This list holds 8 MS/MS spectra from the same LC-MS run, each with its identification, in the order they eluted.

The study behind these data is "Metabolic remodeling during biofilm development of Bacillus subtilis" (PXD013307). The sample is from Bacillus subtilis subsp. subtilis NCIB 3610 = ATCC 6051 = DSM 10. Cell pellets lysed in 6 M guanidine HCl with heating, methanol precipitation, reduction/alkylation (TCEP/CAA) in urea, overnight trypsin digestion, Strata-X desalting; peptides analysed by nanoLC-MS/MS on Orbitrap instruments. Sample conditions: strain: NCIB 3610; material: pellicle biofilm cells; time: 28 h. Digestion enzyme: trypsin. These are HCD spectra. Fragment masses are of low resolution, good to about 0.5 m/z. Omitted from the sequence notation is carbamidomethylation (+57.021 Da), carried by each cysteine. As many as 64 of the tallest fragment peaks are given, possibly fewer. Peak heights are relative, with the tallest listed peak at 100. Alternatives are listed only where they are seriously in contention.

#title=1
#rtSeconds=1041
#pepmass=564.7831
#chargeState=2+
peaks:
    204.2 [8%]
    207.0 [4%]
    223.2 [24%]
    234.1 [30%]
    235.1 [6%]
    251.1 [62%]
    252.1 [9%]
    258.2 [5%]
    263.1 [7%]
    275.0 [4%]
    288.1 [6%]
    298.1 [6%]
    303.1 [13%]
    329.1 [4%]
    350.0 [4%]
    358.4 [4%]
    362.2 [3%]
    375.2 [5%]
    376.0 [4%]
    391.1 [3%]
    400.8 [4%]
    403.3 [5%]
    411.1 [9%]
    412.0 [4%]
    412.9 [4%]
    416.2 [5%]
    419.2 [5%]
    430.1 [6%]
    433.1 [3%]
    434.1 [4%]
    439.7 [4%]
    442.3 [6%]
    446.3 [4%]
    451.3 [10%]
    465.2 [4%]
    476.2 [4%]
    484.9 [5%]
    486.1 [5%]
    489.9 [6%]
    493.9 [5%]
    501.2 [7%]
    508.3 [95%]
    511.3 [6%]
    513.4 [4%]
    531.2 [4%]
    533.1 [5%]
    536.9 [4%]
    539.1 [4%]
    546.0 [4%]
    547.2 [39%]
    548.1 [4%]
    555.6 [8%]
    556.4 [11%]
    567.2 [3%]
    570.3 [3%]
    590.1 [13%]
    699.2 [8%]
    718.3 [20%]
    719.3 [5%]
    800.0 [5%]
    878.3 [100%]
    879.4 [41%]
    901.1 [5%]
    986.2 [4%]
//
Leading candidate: IHCQGSASIR 0.99
Formula: C45H77N17O15S | Calculated monoisotopic mass: 1127.5506 Da | Precursor neutral mass: 1127.552 Da
Fragment ions: 288.1 [y2], 375.2 [y3], 446.3 [y4], 590.1 [y6], 718.3 [y7], 878.3 [y8], 439.7 [y8²⁺], 508.3 [y9²⁺], 251.1 [b2], 411.1 [b3], 539.1 [b4], 234.1 [b2-NH3], 223.2 [a2], 555.6 [parent-H2O²⁺], 719.3 [y7 M+1], 879.4 [y8 M+1]

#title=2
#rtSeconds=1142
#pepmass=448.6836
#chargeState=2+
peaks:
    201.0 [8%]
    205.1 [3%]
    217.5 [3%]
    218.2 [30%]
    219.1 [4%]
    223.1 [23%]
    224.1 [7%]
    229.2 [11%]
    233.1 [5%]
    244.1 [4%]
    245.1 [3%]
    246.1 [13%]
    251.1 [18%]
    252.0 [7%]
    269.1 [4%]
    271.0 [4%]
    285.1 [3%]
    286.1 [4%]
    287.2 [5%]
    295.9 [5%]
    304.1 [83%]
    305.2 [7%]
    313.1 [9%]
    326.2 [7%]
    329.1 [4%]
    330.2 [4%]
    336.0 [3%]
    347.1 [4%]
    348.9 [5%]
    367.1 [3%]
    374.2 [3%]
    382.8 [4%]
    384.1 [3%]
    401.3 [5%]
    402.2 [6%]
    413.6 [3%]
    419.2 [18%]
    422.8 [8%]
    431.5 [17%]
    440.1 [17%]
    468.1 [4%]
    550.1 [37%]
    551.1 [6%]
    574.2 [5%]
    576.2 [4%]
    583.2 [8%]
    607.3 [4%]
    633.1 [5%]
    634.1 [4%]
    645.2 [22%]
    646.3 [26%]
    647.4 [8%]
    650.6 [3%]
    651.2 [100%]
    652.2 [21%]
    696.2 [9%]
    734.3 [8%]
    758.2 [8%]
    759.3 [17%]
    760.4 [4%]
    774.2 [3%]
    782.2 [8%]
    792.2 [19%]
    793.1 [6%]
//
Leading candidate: NMTMDER 0.99
Formula: C33H57N11O14S2 | Calculated monoisotopic mass: 895.3528 Da | Precursor neutral mass: 895.353 Da
Fragment ions: 304.1 [y2], 419.2 [y3], 550.1 [y4], 651.2 [y5], 782.2 [y6], 246.1 [b2], 347.1 [b3], 286.1 [y2-H2O], 287.2 [y2-NH3], 402.2 [y3-NH3], 633.1 [y5-H2O], 229.2 [b2-NH3], 329.1 [b3-H2O], 330.2 [b3-NH3], 576.2 [b5-NH3], 218.2 [a2], 551.1 [y4 M+1], 652.2 [y5 M+1]

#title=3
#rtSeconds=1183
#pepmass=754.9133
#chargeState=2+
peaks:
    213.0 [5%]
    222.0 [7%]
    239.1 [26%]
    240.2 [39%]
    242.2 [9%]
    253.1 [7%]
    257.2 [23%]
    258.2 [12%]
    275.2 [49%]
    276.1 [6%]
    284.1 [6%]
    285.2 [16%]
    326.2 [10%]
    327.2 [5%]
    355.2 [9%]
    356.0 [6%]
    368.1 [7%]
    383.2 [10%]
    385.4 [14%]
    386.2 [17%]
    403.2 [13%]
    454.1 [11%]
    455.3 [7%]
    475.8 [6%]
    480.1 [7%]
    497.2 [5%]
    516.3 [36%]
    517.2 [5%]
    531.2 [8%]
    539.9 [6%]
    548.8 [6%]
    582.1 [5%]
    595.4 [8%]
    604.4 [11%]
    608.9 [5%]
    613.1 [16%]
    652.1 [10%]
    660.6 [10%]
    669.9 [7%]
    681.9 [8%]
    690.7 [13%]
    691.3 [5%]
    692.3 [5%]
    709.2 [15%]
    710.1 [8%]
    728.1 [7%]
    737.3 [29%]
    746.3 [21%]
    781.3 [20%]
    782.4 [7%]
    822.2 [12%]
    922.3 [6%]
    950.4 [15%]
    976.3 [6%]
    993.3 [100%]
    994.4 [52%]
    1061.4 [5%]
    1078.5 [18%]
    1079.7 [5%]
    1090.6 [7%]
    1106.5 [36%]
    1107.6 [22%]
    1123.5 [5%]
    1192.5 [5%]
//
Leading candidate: GNLPNREPDIQKK 0.99
Formula: C64H109N21O21 | Calculated monoisotopic mass: 1507.8107 Da | Precursor neutral mass: 1507.812 Da
Fragment ions: 275.2 [y2], 403.2 [y3], 516.3 [y4], 285.2 [b3], 781.3 [b7], 993.3 [b9], 1106.5 [b10], 681.9 [b12²⁺], 386.2 [y3-NH3], 976.3 [b9-NH3], 1078.5 [a10], 257.2 [a3 or y2-H2O], 517.2 [y4 M+1], 782.4 [b7 M+1], 994.4 [b9 M+1], 1107.6 [b10 M+1]

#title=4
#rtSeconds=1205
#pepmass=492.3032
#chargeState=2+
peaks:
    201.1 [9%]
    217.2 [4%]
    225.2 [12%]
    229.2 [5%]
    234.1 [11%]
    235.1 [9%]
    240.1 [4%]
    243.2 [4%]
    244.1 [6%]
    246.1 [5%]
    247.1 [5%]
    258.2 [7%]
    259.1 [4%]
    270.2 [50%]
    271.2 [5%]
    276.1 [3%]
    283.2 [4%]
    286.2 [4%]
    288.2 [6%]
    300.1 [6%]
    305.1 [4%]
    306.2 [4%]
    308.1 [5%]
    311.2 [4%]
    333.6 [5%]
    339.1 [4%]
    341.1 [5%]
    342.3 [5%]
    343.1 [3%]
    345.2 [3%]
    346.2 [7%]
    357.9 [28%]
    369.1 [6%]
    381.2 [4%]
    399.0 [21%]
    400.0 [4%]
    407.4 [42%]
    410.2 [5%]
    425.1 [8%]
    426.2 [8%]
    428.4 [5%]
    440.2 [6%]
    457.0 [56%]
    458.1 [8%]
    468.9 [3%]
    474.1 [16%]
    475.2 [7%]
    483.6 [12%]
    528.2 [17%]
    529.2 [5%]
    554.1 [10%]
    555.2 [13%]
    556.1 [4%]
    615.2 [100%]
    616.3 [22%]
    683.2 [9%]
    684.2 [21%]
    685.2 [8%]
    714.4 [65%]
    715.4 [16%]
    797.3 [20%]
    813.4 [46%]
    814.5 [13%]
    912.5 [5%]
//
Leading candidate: AVVVSAPGKR 0.99
Formula: C43H78N14O12 | Calculated monoisotopic mass: 982.5924 Da | Precursor neutral mass: 982.592 Da
Fragment ions: 528.2 [y5], 615.2 [y6], 308.1 [y6²⁺], 714.4 [y7], 357.9 [y7²⁺], 813.4 [y8], 407.4 [y8²⁺], 912.5 [y9], 270.2 [b3], 286.2 [y2-NH3], 440.2 [y4-NH3], 341.1 [a4], 457.0 [y9²⁺ or y4], 529.2 [y5 M+1], 616.3 [y6 M+1], 715.4 [y7 M+1], 814.5 [y8 M+1]

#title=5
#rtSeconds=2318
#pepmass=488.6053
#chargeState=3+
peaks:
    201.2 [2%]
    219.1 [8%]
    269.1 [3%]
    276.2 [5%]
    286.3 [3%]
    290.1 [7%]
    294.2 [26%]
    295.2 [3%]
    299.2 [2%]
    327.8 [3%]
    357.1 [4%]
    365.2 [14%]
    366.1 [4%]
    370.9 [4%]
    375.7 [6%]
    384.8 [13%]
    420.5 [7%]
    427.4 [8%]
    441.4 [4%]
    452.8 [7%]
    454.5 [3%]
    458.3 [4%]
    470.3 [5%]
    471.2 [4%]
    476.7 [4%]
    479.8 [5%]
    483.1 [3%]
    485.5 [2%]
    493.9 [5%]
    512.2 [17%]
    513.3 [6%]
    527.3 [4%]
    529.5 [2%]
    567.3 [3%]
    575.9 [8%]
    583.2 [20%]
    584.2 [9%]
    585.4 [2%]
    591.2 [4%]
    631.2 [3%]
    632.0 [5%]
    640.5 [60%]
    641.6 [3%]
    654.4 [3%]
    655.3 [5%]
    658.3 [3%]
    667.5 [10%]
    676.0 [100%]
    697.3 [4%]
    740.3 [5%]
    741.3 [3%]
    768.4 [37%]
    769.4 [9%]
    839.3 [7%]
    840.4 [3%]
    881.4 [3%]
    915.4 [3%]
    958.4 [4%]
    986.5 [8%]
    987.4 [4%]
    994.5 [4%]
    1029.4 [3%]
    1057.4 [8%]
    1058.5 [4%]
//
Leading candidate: LAERPSNIAFAFK 0.99
Formula: C68H106N18O18 | Calculated monoisotopic mass: 1462.7932 Da | Precursor neutral mass: 1462.794 Da
Fragment ions: 294.2 [y2], 365.2 [y3], 512.2 [y4], 583.2 [y5], 994.5 [y9], 575.9 [y10²⁺], 640.5 [y11²⁺], 676.0 [y12²⁺], 470.3 [b4], 567.3 [b5], 654.4 [b6], 327.8 [b6²⁺], 768.4 [b7], 384.8 [b7²⁺], 881.4 [b8], 276.2 [y2-H2O], 366.1 [y3 M+1], 513.3 [y4 M+1], 584.2 [y5 M+1], 769.4 [b7 M+1]

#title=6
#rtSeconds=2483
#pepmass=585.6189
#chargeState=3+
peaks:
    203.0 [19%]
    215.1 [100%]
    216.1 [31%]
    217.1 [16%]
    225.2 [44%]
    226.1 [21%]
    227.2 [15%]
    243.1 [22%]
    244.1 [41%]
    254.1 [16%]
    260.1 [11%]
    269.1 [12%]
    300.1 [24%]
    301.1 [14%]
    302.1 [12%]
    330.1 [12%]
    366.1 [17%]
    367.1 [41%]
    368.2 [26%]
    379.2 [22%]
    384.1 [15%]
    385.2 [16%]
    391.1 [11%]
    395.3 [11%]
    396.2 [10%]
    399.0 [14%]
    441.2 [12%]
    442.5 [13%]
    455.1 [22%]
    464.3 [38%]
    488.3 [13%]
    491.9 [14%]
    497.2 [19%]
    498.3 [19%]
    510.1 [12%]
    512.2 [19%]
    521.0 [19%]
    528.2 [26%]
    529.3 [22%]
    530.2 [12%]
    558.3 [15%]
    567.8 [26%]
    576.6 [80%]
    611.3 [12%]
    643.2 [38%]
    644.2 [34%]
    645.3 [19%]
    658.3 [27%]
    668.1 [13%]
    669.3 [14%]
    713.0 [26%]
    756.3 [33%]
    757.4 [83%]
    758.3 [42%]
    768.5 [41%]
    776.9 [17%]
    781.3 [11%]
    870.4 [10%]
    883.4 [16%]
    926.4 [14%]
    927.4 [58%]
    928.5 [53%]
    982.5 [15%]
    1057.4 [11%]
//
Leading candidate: (ac)-CQSNQIVSHFLSHR 0.90
Formula: C74H115N25O23S | Calculated monoisotopic mass: 1753.8318 Da | Precursor neutral mass: 1753.835 Da
Fragment ions: 512.2 [y4], 883.4 [y7], 442.5 [y7²⁺], 982.5 [y8], 491.9 [y8²⁺], 366.1 [y9³⁺], 669.3 [y11²⁺], 713.0 [y12²⁺], 776.9 [y13²⁺], 203.0 [b1], 756.3 [b6-NH3], 399.0 [y3 or y6²⁺]

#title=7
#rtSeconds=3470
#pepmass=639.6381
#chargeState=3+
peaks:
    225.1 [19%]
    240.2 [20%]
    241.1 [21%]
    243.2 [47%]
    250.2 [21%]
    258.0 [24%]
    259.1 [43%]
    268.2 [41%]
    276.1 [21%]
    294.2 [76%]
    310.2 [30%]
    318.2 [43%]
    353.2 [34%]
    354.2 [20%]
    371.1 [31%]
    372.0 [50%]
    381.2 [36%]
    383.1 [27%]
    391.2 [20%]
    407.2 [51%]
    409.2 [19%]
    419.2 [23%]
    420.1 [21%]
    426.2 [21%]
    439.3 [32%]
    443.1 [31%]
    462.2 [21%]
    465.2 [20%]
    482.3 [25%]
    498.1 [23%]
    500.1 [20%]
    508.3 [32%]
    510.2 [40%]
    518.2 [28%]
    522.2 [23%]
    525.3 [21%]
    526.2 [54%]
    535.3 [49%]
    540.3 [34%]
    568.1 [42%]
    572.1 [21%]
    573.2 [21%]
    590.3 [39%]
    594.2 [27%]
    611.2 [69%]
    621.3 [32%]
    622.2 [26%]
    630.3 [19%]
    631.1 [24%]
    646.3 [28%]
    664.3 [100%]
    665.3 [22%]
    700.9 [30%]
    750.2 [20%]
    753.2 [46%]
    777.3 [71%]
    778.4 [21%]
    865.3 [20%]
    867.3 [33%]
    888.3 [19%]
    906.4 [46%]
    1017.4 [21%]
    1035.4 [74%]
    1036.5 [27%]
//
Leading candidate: GIM(ox)TGNYEEEIEQLFK 0.99
Formula: C84H129N19O30S | Calculated monoisotopic mass: 1915.8873 Da | Precursor neutral mass: 1915.892 Da
Fragment ions: 294.2 [y2], 407.2 [y3], 535.3 [y4], 268.2 [y4²⁺], 664.3 [y5], 777.3 [y6], 906.4 [y7], 1035.4 [y8], 318.2 [b3], 419.2 [b4], 590.3 [b6], 753.2 [b7], 276.1 [y2-H2O], 646.3 [y5-H2O], 572.1 [b6-H2O], 391.2 [a4], 518.2 [y8²⁺ or y4-NH3], 665.3 [y5 M+1], 778.4 [y6 M+1], 1036.5 [y8 M+1]

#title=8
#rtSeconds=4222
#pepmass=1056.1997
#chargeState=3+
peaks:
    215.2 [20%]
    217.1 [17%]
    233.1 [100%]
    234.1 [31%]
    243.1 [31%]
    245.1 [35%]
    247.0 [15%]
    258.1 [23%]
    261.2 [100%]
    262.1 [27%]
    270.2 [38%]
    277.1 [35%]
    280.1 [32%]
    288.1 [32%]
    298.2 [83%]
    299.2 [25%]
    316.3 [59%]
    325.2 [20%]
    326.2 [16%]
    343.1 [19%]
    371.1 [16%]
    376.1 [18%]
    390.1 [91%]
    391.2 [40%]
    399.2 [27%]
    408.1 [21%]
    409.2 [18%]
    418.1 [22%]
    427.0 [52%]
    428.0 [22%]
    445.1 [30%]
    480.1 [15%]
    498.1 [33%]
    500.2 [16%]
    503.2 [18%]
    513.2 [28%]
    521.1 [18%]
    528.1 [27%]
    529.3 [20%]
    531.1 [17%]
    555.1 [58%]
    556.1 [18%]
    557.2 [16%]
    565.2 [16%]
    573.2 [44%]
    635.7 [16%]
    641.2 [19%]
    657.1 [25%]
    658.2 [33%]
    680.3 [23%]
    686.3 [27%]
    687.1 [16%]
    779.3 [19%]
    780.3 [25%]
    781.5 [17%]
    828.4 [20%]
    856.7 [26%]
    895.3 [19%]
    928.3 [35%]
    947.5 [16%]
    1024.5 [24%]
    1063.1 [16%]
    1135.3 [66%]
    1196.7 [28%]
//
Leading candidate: EWEAGIPDWEEIYSSTGRLPTALFSALK 0.90
Formula: C146H216N34O45 | Calculated monoisotopic mass: 3165.5659 Da | Precursor neutral mass: 3165.577 Da
Fragment ions: 418.1 [y4], 565.2 [y5], 947.5 [y9], 856.7 [y16²⁺], 1135.3 [y20²⁺], 316.3 [b2], 445.1 [b3], 573.2 [b5], 686.3 [b6], 498.1 [b4-H2O], 555.1 [b5-H2O], 288.1 [a2], 556.1 [b5-H2O M+1], 687.1 [b6 M+1]